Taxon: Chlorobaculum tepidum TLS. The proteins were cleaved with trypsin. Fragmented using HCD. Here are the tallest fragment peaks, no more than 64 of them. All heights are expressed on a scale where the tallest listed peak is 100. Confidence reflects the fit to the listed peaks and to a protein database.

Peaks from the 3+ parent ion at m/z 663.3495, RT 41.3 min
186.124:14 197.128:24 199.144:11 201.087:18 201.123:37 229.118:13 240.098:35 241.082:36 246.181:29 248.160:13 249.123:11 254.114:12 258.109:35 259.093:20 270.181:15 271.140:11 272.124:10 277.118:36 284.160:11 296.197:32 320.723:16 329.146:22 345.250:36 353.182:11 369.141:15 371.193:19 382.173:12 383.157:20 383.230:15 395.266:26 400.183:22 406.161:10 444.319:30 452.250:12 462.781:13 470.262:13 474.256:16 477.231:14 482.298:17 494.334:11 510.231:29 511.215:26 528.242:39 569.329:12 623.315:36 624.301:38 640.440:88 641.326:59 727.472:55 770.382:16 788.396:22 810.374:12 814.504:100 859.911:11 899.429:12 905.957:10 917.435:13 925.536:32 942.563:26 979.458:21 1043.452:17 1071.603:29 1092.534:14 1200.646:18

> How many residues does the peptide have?
It contains 18 residues.

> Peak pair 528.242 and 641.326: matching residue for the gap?
Gap 113.084: leucine or isoleucine (L/I), residue mass 113.084.

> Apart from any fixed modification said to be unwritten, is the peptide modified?
No, there is none to report.

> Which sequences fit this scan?
QAAEQLFEEQSSPVVVVK 99%

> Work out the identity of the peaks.
y8 at 814.504; y6 at 640.440; b6 at 641.326; y7 at 727.472; b5 at 528.242; b6-NH3 at 624.301; b6-H2O at 623.315; int. EE-H2O at 241.082; int. FE at 277.118; y3 at 345.250; int. EQ-H2O at 240.098; int. EQ at 258.109; int. PVV at 296.197; y9-NH3 at 925.536; y4 at 444.319; y10 at 1071.603; b5-H2O at 510.231; y2 at 246.181; y9 at 942.563; b5-NH3 at 511.215; int. PVVV at 395.266; int. PV at 197.128; b7 at 788.396; int. AEQ at 329.146; b4 at 400.183; int. EE at 259.093; b4-NH3 at 383.157; int. EQL at 371.193; int. AE at 201.087; y11 at 1200.646; b7-H2O at 770.382; y6²⁺ at 320.723; int. SPVV at 383.230; b8 at 917.435; y9-H2O²⁺ at 462.781; b8-H2O at 899.429; b4-H2O at 382.173; b3-NH3 at 254.114; int. SPV at 284.160; int. EQL-H2O at 353.182; int. PVVVV at 494.334; int. VV at 199.144; int. FE-CO at 249.123; b3 at 271.140; int. AAE at 272.124; int. FEE at 406.161

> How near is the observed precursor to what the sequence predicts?
m/z (calc) = 663.3494; error = +0.2 ppm.